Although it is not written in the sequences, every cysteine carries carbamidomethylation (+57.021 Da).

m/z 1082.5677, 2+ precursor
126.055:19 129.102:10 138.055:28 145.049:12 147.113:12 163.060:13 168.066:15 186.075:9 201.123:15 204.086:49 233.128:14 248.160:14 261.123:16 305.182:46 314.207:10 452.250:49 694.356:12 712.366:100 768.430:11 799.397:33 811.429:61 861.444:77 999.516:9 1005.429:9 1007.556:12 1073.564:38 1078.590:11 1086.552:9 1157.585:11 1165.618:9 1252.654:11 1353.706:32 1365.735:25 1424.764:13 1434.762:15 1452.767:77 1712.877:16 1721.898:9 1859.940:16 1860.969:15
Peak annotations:
147.11  y1
248.16  y2
305.18  y3
452.25  y4
712.37  y6
799.40  y7
999.52  y9
1086.55  y10
1157.59  y11
1353.71  y13
1721.90  y16
861.44  y16++
201.12  b2
314.21  b3
811.43  b7
1007.56  b9
1078.59  b10
1165.62  b11
1252.65  b12
1365.74  b13
1452.77  b14
1712.88  b16
1859.94  b17
129.10  y1-H2O
694.36  y6-H2O
1434.76  b14-H2O
1424.76  a14
1073.56  prec-H2O++
233.13  internal PY-CO
261.12  internal PY
Suggested sequence: SLLEPRDPVASSLSPYFGTK
Probability correct: 0.99
Elemental formula: C98H154N24O31 | Error: -0.2 ppm | Backbone bonds with an ion: 14 of 19 | Protein: Multiple inositol polyphosphate phosphatase 1 (MINPP1, Q9UNW1) | Location: 31-50 | Taxon: Homo sapiens | Stretches of unproven order: S1-L2, P5-D7, P8-V9, P15-Y16

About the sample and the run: The biological source of the sample is Homo sapiens. Fragmentation mode: HCD.